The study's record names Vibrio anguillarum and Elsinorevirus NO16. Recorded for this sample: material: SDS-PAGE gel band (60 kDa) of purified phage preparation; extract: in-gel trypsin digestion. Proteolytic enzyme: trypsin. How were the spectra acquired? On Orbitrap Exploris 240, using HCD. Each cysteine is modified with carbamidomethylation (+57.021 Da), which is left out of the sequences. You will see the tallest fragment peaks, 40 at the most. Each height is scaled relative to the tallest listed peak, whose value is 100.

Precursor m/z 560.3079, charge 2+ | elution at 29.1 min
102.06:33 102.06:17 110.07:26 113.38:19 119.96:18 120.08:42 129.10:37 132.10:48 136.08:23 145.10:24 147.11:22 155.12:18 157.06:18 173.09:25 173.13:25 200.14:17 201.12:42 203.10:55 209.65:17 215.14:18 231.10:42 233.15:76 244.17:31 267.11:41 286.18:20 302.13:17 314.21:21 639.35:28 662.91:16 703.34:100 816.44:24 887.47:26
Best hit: KAM[+15.9949]LQDIATL
P(correct): 99%
Formula: C48H86N12O16S
Matched intensity: 26%
Cleavages seen: 4 of 9
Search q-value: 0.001
Precursor neutral mass: 1118.601 Da
Peptide ends: one end was not made by the enzyme
Stretches of unproven order: K1-A2, M3-I7
Peak annotations:
| m/z | ion |
|---|---|
| 132.10 | y1 |
| 200.14 | b2 |
| 215.14 | y2-H2O |
| 233.15 | y2 |
| 286.18 | y3-H2O |
| 639.35 | b6-CH4SO |
| 816.44 | b7 |
| 887.47 | b8 |